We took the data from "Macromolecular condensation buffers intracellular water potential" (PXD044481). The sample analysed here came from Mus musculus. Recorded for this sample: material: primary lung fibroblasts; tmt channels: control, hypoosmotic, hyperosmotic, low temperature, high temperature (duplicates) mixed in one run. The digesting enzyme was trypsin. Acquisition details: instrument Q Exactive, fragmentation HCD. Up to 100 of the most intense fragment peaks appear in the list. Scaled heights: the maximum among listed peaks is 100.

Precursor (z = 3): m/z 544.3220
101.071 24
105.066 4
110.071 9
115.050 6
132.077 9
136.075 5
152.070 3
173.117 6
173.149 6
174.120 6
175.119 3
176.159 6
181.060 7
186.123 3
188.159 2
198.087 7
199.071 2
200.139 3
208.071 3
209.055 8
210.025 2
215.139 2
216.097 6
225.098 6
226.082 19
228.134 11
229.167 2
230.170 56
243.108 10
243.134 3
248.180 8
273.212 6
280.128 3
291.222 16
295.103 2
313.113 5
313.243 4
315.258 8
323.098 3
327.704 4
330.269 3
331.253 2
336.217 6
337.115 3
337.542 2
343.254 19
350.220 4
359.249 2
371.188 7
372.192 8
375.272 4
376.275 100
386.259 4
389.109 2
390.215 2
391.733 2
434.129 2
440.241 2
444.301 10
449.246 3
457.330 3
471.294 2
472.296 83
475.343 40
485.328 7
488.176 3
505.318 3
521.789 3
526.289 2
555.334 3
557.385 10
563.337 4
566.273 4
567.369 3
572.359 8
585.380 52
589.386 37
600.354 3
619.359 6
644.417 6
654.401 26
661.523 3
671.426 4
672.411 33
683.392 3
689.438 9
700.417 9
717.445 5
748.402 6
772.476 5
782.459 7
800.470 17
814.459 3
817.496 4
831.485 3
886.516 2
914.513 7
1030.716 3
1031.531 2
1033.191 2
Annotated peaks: [(376.275, "y1"), (475.343, "y2"), (589.386, "y3"), (717.445, "y4"), (831.485, "y5"), (343.254, "b1"), (472.296, "b2"), (585.380, "b3"), (672.411, "b4"), (800.470, "b5"), (914.513, "b6"), (359.249, "y1-17"), (457.330, "y2-18"), (572.359, "y3-17"), (700.417, "y4-17"), (814.459, "y5-17"), (567.369, "b3-18"), (654.401, "b4-18"), (782.459, "b5-18"), (315.258, "a1"), (444.301, "a2"), (557.385, "a3"), (644.417, "a4"), (772.476, "a5"), (886.516, "a6"), (198.087, "int. SQ-18"), (215.139, "int. EL-28"), (216.097, "int. SQ"), (243.108, "int. QN"), (243.134, "int. EL"), (101.071, "imm Q"), (230.170, "cleaved tag")]
Plausible peptides:
1) [TMT6plex]-LELSQNQNVK[TMT6plex] - 0.99
Mods: a TMT 6/10/11-plex tag on the N-terminus and a TMT 6/10/11-plex tag on K10; Formula: C65[13C]8H125N17[15N]2O22; Monoisotopic mass: 1629.9456 Da; Intensity explained: 66%; Bonds covered: 9 of 9; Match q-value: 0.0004; Protein: Transferrin receptor protein 1 (Tfrc, Q62351); Protein positions: 367-376; Measured neutral mass: 1629.944 Da